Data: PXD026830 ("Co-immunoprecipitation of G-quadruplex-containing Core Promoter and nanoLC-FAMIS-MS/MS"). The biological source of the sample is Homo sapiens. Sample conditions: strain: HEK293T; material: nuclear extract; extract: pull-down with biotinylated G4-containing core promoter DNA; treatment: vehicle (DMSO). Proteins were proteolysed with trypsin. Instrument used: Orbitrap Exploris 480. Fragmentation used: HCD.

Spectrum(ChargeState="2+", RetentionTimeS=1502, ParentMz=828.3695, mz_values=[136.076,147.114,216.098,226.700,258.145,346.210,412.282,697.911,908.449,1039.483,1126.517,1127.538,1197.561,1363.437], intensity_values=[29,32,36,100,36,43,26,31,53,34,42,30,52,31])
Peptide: NTDQASMPENTVAQK and a sodium ion in place of a proton (+21.982 Da), position not fixed by the fragments (good)
Source protein: Myosin-10 (MYH10, P35580) | Residues: 366-380 | Species: Homo sapiens | Neutral mass: 1654.724 Da
Fragment ions: 147.114 (y1), 216.098 (b2), 258.145 (y2-NH3), 346.210 (y3), 908.449 (y8), 1039.483 (y9), 1126.517 (y10), 1197.561 (y11)